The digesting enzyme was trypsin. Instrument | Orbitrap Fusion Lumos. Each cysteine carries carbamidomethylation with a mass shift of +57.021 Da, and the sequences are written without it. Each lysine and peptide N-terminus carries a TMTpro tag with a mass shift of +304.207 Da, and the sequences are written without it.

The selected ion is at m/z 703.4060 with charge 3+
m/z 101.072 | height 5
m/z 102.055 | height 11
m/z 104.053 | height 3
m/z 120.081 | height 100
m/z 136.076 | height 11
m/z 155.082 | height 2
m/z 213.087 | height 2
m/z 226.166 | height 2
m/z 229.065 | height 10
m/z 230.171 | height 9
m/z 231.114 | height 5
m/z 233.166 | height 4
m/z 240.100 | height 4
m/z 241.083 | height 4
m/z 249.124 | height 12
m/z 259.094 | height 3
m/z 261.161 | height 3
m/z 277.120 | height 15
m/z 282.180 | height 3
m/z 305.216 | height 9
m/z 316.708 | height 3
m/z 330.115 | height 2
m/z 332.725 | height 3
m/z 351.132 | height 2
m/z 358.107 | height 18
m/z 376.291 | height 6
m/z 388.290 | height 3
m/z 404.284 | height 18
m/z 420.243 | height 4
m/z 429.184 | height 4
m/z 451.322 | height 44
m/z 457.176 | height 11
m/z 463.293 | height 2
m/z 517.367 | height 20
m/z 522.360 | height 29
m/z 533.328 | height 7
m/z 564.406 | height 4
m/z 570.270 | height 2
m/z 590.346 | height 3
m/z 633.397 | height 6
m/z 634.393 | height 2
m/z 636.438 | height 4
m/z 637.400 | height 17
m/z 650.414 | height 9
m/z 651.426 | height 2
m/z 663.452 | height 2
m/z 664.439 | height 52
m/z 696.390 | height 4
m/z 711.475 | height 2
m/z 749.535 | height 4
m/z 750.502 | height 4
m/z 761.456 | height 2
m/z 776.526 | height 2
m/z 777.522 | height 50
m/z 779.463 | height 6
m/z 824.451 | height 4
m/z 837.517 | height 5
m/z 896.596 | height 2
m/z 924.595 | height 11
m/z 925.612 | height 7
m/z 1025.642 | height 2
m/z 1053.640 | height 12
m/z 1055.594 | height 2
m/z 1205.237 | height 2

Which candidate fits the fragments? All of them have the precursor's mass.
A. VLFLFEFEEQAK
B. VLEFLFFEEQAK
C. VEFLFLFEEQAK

A
In terms of matched b and y ions, the counts are 11 for A, 8 for B and 8 for C.

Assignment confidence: 99%
Identified fragments:
101.072,immonium Q
102.055,immonium E
120.081,immonium F
226.166,y1++
233.166,int LF-CO
241.083,int EE-H2O
249.124,int FE-CO
259.094,int EE
261.161,int LF
277.120,int FE
305.216,whole tag
376.291,a1+
404.284,b1+
451.322,y1+
517.367,b2+
522.360,y2+
633.397,y3-NH3+
636.438,a3+
650.414,y3+
664.439,b3+
761.456,y4-H2O+
777.522,b4+
779.463,y4+
896.596,a5+
924.595,b5+
1025.642,a6+
1053.640,b6+